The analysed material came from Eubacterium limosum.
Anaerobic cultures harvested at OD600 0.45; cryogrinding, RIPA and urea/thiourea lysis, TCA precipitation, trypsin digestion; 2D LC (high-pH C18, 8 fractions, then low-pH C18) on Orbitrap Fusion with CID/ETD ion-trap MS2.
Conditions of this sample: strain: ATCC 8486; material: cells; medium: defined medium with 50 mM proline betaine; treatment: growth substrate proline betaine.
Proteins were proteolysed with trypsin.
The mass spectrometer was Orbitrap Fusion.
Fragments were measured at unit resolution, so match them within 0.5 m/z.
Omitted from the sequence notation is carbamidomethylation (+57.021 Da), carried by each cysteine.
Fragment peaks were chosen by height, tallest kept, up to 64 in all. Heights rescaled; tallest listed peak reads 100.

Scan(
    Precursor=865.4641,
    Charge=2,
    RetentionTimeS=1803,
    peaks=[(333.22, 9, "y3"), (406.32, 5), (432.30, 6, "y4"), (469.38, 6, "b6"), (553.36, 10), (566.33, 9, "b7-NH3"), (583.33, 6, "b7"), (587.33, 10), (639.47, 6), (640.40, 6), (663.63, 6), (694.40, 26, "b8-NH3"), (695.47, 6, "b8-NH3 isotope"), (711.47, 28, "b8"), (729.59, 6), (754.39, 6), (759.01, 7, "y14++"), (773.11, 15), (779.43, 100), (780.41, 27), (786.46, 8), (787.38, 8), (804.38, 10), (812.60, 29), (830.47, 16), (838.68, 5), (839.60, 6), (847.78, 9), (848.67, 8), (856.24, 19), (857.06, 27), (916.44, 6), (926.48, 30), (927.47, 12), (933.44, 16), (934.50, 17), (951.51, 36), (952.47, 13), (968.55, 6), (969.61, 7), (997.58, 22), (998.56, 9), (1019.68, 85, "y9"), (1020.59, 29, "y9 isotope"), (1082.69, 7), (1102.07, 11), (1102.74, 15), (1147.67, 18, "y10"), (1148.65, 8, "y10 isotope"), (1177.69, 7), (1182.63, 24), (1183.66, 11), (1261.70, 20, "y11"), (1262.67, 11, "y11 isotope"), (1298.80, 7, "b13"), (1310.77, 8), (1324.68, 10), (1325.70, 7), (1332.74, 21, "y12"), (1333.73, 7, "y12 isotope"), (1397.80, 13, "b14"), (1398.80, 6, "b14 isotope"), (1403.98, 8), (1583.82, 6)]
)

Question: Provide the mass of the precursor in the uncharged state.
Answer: (m/z − 1.00728) × 2 = 1728.914 Da.

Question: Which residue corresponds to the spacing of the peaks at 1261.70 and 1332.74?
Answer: gap=71.04; residue=alanine (A); residue mass=71.04

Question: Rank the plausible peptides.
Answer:
- AAALAANQPFTEIVASR, very high

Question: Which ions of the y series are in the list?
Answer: y3, y4, y9, y10, y11, y12 and y14.